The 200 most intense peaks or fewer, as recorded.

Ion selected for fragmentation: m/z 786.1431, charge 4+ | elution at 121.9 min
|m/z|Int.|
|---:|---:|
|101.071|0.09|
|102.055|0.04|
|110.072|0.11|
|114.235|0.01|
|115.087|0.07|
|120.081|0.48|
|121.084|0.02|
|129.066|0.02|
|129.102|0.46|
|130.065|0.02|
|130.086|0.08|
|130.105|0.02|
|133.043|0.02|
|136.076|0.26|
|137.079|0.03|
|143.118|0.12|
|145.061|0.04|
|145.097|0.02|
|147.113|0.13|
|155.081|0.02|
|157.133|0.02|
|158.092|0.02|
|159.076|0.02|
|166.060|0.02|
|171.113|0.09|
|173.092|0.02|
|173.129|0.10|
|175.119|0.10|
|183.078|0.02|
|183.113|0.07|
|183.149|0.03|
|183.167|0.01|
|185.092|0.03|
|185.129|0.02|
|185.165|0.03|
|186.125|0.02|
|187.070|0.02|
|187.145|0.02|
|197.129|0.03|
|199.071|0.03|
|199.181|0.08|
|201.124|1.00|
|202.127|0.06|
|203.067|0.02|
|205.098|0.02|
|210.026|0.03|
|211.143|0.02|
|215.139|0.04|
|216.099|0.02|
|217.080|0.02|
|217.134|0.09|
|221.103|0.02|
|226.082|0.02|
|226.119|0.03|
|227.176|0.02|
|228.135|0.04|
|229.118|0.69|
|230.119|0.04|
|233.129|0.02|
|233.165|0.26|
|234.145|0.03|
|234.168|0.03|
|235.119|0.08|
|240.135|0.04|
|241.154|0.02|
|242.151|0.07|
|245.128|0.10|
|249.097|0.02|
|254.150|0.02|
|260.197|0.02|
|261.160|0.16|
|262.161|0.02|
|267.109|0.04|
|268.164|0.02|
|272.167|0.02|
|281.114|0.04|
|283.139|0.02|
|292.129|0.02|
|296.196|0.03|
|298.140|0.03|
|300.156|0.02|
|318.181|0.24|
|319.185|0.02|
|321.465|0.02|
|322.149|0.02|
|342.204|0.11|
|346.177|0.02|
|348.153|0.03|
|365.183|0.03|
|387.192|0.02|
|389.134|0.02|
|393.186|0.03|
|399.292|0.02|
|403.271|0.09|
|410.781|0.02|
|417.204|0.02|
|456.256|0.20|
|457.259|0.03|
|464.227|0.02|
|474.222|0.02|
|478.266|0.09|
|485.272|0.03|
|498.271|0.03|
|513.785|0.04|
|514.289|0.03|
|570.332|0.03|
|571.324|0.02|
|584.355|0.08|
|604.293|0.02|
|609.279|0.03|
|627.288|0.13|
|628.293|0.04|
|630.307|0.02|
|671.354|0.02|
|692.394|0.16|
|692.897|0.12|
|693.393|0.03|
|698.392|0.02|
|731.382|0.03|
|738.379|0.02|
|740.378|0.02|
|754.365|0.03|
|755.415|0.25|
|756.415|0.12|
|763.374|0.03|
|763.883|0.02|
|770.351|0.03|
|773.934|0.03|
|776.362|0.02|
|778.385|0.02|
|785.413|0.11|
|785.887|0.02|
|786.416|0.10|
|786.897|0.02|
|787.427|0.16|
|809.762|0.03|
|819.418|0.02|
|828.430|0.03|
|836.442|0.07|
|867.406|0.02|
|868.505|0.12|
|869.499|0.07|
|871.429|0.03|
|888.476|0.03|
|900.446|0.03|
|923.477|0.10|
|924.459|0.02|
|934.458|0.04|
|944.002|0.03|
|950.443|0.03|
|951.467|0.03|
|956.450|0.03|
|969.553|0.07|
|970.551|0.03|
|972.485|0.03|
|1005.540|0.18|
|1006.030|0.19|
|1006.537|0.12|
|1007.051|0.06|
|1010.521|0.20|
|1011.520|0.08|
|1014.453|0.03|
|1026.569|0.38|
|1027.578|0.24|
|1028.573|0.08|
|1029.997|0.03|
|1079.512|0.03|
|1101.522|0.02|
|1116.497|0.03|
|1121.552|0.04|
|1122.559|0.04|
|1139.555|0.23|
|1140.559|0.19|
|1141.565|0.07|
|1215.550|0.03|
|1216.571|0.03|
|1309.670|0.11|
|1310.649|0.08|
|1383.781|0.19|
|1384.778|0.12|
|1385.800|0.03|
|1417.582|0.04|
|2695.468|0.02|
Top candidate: DLLSDN(deam)GSESLPHSAAYPFLGTLGNKPSPR, 0.98
Calculated mass: 3140.5415 Da; Mass error: +0.6 ppm; Explained intensity: 58%; Bonds covered: 16 of 29; Protein match: Centrosomal protein of 152 kDa (CEP152, O94986); Order taken from the database: D1-L2, S4-N6, G7-L11, P12-H13, S14-A16, P18-F19, P27-P29
Explained peaks: 102.055 Imm-E, 110.072 Imm-H, 120.081 Imm-F, 121.084 Imm-F isotope, 136.076 Imm-Y, 137.079 Imm-Y isotope, 143.118 int LG-CO, 145.061 int GS, 158.092 y1-NH3+, 159.076 int SA, 171.113 int LG, 175.119 y1+, 183.149 int LP-CO, 185.092 int PS, 187.145 int TL-CO, 197.129 int TL-H2O, 199.071 int SE-H2O, 199.181 int LL-CO, 201.124 a2+, 202.127 a2+ isotope, 203.067 int SD, 211.143 int LP, 215.139 int TL, 217.080 int SE, 217.134 int PF-CO, 227.176 int LL, 229.118 b2+, 233.165 int FL-CO, 234.168 int FL-CO isotope, 235.119 int PH, 245.128 int PF, 261.160 int FL, 262.161 int FL isotope, 318.181 int FLG, 319.185 int FLG isotope, 322.149 int PHS, 342.204 b3+, 389.134 int N(deam)GSE, 456.256 y4+, 457.259 y4+ isotope, 464.227 int PHSAA, 485.272 y9++, 513.785 y10++, 514.289 y10++ isotope, 570.332 y11++, 584.355 y5+, 627.288 int PHSAAY, 628.293 int PHSAAY isotope, 692.394 y13++, 692.897 y13++ isotope, 693.393 y13++ 2nd isotope, 698.392 y6+, 738.379 y7-NH3+, 755.415 y7+, 756.415 y7+ isotope, 773.934 y14++, 828.430 y24+++, 836.442 y16-NH3++, 868.505 y8+, 888.476 y17++, 969.553 y9+, 970.551 y9+ isotope, 1005.540 y19++, 1026.569 y10+, 1027.578 y10+ isotope, 1028.573 y10+ 2nd isotope, 1383.781 y13+, 1384.778 y13+ isotope

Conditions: Species: Homo sapiens. Experimental condition: material: purified centrosomes; extract: centrosome fraction; method: nanoLC-MS/MS, Q Exactive. Digested with trypsin. The peptide ions were fragmented by HCD.